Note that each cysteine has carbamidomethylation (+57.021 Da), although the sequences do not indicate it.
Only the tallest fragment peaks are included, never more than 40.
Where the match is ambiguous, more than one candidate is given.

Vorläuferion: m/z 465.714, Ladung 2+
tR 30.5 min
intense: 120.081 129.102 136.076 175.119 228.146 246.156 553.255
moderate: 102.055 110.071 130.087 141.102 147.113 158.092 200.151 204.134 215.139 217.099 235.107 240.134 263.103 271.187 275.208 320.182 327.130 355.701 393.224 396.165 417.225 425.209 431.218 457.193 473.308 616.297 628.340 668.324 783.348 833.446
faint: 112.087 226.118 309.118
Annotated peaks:
- 147.113: y(1)+ +K
- 275.208: y(2)+ +K
- 668.324: y(5)+ +YDD
- 783.348: y(6)+ +D
- 263.103: b(2)+ +FD
- 129.102: y(1)-H2O+
- 130.087: y(1)-NH3+
- 235.107: a(2)+
- 120.081: imm(F)
- 136.076: imm(Y)
Candidate peptides:
  FDYDDKK (prob. 0.99)
PTMs: none
Chemical formula: C42H59N9O15
Share of listed intensity explained: 39%
Backbone bonds with an ion: 4 of 6
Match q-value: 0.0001
Protein: Cytochrome P450 2E1 (Cyp2e1, Q05421)
Location: 189-195
Species: Mus musculus
Measured neutral mass: 929.413 Da

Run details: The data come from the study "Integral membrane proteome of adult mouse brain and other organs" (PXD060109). The sample comes from Mus musculus. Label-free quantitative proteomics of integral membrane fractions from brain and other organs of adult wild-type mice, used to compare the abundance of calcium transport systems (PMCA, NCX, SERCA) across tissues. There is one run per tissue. Experimental condition: genotype: wild type; material: skeletal muscle; extract: integral membrane fraction (carbonate-extracted); time: adult. The enzyme used for digestion was trypsin.